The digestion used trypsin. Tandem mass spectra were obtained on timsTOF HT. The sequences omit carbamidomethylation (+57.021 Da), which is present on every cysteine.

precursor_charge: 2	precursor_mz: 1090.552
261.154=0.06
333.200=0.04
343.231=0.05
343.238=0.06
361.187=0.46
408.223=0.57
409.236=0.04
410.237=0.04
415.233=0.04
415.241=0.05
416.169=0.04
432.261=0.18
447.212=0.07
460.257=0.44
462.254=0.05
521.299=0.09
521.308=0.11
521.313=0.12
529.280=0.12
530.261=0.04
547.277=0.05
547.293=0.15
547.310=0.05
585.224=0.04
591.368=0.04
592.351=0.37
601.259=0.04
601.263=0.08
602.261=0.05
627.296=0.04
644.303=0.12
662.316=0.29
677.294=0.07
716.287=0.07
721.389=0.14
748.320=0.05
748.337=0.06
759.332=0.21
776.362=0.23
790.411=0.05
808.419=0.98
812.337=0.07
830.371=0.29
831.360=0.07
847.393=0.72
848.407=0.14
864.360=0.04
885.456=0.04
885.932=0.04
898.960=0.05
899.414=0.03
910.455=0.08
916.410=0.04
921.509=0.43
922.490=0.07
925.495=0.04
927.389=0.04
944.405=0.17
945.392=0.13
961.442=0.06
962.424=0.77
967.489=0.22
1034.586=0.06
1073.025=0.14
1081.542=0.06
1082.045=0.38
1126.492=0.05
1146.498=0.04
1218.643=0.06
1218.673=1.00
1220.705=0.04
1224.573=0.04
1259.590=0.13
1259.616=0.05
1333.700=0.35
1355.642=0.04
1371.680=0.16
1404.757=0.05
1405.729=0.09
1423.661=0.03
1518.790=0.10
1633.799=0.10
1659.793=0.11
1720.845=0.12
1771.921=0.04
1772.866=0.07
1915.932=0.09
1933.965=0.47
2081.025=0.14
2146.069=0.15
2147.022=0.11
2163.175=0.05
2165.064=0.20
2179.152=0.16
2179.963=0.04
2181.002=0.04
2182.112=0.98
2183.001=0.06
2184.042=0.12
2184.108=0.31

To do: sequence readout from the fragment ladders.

At charge 2+, a precursor m/z of 1090.552 gives a neutral mass of 2179.089 Da.

We read the y series from the C-terminus, starting from water plus a proton (19.018):
y2 261.154: +242.136 = perhaps E + L/I, or K + N (order unknown)
y3 408.223: +147.069 = F
y4 521.308: +113.085 = L/I
y5 592.351: +71.043 = A
y6 721.389: +129.038 = E
y7 808.419: +87.030 = S
y8 921.509: +113.090 = L/I
y9 1034.586: +113.077 = L/I
y11 1218.673: +184.087 = perhaps P + S (order unknown)
y12 1333.700: +115.027 = possibly D
y13 1404.757: +71.057 = A
y14 1518.790: +114.033 = N
y15 1633.799: +115.009 = D
y16 1720.845: +87.046 = S
y18 1933.965: +213.120 = perhaps G + R, or N + V (order unknown)
y19 2081.025: +147.060 = F
From the last y ion to the whole peptide (MH+): 99.07 = V

The b series goes from the N-terminus, and its starting value is a proton (1.007):
b ion 361.187: +360.180 = a stretch that the mass alone does not identify
b ion 460.257: +99.070 = V
b ion 547.293: +87.036 = S
b ion 662.316: +115.023 = D
b ion 776.362: +114.046 = N
b ion 847.393: +71.031 = A
b ion 962.424: +115.031 = possibly D
b ion 1146.498: +184.074 = perhaps P + S (order unknown)
b ion 1259.590: +113.092 = L/I
b ion 1659.793: +400.203 = a stretch that the mass alone does not identify
b ion 1772.866: +113.073 = L/I
Mass difference, last b ion to MH+ minus H2O: 389.22 = a stretch that the mass alone does not identify

The complement of y 1933.965 lies 114.05 from b 361.187: N

Putting the steps together: VFNVSDNA<115.031><184.074>LLSEALF<242.136>. This is not a full sequence. Each L may be isoleucine.

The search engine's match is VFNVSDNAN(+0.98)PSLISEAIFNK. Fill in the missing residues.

115.031 Da is N(+0.98), whose residues add up to 115.027.
184.074 Da is PS, whose residues add up to 184.085.
242.136 Da is NK, whose residues add up to 242.138.
Its calculated mass is 2179.080 Da, and the precursor gives 2179.089.

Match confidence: 99%
Fragment assignments: y2 at 261.154, b3 at 361.187, y3 at 408.223, a4 at 432.261, b4 at 460.257, y4 at 521.308, b5-H2O at 529.280, b5-NH3 at 530.261, b5 at 547.293, y5 at 592.351, b6-H2O at 644.303, b6 at 662.316, y6 at 721.389, b7-NH3 at 759.332, b7 at 776.362, y7-H2O at 790.411, y7 at 808.419, b8-NH3 at 830.371, b8 at 847.393, y17(2+) at 910.455, y8 at 921.509, b9-H2O at 944.405, b9-NH3 at 945.392, b9 at 962.424, y18(2+) at 967.489, y9 at 1034.586, p-H2O(2+) at 1081.542, p-NH3(2+) at 1082.045, b11 at 1146.498, y11 at 1218.673, b12 at 1259.590, y12 at 1333.700, b13-NH3 at 1355.642, y13 at 1404.757, y14 at 1518.790, y15 at 1633.799, b16 at 1659.793, y16 at 1720.845, b17 at 1772.866, y18-H2O at 1915.932, y18 at 1933.965, y19 at 2081.025